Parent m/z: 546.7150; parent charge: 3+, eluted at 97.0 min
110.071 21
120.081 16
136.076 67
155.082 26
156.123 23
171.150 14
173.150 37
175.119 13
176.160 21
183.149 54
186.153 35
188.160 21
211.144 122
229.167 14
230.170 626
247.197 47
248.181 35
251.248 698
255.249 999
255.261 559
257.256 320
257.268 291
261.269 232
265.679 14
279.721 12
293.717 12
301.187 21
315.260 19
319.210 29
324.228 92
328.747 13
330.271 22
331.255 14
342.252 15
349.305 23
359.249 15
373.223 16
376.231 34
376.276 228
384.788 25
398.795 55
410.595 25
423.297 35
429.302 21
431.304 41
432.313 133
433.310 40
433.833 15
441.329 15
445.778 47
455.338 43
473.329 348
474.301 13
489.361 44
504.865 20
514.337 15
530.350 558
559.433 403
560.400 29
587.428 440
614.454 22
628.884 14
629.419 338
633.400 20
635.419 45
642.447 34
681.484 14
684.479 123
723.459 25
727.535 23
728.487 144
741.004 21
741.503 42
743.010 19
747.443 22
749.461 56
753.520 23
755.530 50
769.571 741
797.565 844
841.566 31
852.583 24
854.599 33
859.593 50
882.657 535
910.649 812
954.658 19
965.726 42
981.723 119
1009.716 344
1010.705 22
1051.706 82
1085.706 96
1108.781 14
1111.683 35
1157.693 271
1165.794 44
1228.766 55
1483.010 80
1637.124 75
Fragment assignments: 376.276 (y1), 473.329 (y2), 530.350 (y3), 265.679 (y3++), 629.419 (y4), 728.487 (y5), 841.566 (y6), 954.658 (y7), 1051.706 (y8), 587.428 (b1), 684.479 (b2), 797.565 (b3), 910.649 (b4), 1009.716 (b5), 1108.781 (b6), 359.249 (y1-NH3), 559.433 (a1), 769.571 (a3), 882.657 (a4), 981.723 (a5), 155.082 (int GP), 183.149 (int PL-CO), 211.144 (int PL), 324.228 (int PLI), 423.297 (int PLIV), 230.170 (intact tag)
Best hit: (tmt)-K(tmt)PLIVVGPK(tmt)
Confidence: very strong
Modifications: a TMT 6/10/11-plex tag on the N-terminus, a TMT 6/10/11-plex tag on K1 and a TMT 6/10/11-plex tag on K9 | Molecular formula: C70[13C]12H143N14[15N]3O16 | Bonds covered: 8 of 8 | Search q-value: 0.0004 | Neutral mass: 1637.123 Da | Residues the ladder does not order: none

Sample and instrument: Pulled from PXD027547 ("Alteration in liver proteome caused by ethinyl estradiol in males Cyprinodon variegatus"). The sample was obtained from Cyprinodon variegatus. Experimental condition: run type: fraction series; material: liver; sex: male; TMT mix: 5 ethinyl estradiol 100 ng/L pools and 5 solvent control (DMSO) pools; time: 7 days exposure. Protease: trypsin. For these measurements the instrument was LTQ Orbitrap Elite.